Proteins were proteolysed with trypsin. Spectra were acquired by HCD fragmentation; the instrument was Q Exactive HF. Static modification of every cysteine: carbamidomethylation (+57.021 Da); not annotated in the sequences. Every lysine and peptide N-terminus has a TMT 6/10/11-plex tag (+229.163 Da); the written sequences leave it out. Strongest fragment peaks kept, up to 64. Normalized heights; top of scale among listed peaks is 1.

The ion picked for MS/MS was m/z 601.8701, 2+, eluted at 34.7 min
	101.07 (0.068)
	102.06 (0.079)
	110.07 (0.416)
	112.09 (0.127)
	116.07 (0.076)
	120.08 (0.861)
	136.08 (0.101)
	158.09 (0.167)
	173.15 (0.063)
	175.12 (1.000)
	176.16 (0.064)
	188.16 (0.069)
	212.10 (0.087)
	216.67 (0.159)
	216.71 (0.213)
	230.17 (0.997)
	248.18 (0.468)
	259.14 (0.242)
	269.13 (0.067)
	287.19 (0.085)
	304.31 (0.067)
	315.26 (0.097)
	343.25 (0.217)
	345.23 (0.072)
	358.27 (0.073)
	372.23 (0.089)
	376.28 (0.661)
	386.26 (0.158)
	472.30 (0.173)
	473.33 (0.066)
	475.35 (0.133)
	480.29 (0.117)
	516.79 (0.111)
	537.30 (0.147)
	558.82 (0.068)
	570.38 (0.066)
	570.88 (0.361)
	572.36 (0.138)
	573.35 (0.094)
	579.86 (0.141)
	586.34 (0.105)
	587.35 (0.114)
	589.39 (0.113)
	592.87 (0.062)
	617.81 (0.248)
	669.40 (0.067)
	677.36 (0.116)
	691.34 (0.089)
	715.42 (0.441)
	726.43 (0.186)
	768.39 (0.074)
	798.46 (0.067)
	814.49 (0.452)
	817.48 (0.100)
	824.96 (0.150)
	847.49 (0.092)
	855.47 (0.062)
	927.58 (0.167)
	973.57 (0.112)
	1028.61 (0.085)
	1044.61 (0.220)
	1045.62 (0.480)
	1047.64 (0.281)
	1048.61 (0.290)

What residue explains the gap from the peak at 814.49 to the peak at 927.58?
The separation is 113.09, consistent with leucine or isoleucine (L/I) at residue mass 113.08.

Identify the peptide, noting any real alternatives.
GVTDIVITR
Confidence: very high

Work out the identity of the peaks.
y1 at 175.12, intact tag at 230.17, b6 at 814.49, b5 at 715.42, y2-NH3 at 259.14, b7 at 927.58, y1-NH3 at 158.09, b2 at 386.26, immonium R-NH3 at 112.09, y7 at 817.48, y3-NH3 at 372.23, b1 at 287.19, b8 at 1028.61, a2 at 358.27, p-H2O^2 at 592.87

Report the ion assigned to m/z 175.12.
The peak at m/z 175.12 is the ion y1, which here means the last residue (R), charge 1+.

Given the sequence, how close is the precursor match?
Referenced to the computed m/z of 601.8689, the error is +1.9 ppm.

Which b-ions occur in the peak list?
b1, b2, b5, b6, b7 and b8.

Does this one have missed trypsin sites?
No site was missed.